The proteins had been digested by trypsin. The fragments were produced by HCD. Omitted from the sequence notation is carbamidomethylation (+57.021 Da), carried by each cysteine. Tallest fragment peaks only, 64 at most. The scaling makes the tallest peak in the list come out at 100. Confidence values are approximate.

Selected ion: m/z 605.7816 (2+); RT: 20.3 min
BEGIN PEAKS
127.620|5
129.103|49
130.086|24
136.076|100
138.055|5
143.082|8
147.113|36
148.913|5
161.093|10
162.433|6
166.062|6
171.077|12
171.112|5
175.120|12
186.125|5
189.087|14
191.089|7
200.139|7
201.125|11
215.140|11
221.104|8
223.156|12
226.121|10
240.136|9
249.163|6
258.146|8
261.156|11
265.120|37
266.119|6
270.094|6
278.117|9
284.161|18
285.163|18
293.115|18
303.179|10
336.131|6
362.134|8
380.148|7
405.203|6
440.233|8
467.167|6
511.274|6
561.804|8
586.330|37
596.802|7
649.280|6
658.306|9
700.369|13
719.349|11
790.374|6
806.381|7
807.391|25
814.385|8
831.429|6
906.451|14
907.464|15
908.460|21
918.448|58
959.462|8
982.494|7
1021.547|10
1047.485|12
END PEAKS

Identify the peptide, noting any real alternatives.
YESMNPNSIR
P(correct): 99%
Alternatives: nothing close

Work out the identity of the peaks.
136.076: imm Y
918.448: y8
586.330: y5
265.120: a2
293.115: b2
700.369: y6
175.120: y1
1047.485: y9
814.385: y7-NH3
362.134: b3-H2O
380.148: b3
831.429: y7

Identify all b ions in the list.
b2 and b3.

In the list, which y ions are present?
y1, y5, y6, y7, y8 and y9.

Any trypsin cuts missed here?
None.